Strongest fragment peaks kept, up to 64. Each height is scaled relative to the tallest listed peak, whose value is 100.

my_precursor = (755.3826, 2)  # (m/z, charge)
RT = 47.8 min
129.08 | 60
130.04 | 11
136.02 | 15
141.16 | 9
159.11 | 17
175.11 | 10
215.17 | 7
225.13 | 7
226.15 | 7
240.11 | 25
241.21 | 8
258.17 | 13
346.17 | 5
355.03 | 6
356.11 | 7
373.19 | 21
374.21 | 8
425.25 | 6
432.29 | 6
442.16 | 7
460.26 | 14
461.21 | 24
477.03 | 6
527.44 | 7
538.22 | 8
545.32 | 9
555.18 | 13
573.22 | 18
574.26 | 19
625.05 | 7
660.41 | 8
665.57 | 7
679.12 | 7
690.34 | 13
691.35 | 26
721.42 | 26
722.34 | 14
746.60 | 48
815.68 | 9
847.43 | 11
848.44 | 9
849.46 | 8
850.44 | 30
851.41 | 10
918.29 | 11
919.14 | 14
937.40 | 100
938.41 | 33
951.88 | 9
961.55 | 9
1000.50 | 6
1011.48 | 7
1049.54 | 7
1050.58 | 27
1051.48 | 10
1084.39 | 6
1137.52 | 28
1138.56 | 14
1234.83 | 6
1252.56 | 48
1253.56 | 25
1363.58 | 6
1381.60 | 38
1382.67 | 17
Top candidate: KEDSISEFLSQAR
Confidence in the match: firm, 99%
Modifications: none; Calculated monoisotopic mass: 1508.7471 Da; Precursor mass error: +2.4 ppm; Explained intensity: 70%; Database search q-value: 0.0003; Source protein: G patch domain-containing protein 1 (Gpatch1, Q9DBM1); Residues: 692-704; Species: Mus musculus; Neutral mass: 1508.751 Da; Stretches of unproven order: Q11-A12
Annotated peaks: 175.11 (y1) | 240.11 (b2-H2O) | 258.17 (b2) | 355.03 (b3-H2O) | 373.19 (b3) | 374.21 (y3) | 432.29 (a4) | 442.16 (b4-H2O) | 460.26 (b4) | 461.21 (y4) | 545.32 (a5) | 555.18 (b5-H2O) | 573.22 (b5) | 574.26 (y5) | 660.41 (b6) | 691.35 (y12++) | 721.42 (y6) | 722.34 (y6 M+1) | 746.60 (prec-H2O++) | 850.44 (y7) | 851.41 (y7 M+1) | 918.29 (b8-H2O) | 937.40 (y8) | 938.41 (y8 M+1) | 1049.54 (b9) | 1050.58 (y9) | 1051.48 (y9 M+1) | 1137.52 (y10) | 1138.56 (y10 M+1) | 1252.56 (y11) | 1253.56 (y11 M+1) | 1363.58 (y12-H2O) | 1381.60 (y12) | 1382.67 (y12 M+1)

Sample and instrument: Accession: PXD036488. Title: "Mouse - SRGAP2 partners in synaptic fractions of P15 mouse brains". Species of origin: Mus musculus. Recorded for this sample: strain: Swiss; material: brain synaptic membrane fraction; time: postnatal day 15; extract: co-immunoprecipitation, on-bead tryptic digest. Peptides were generated by digestion with trypsin. MS instrument: Orbitrap Fusion | fragmentation: HCD. Fragment m/z values are accurate only to about 0.5.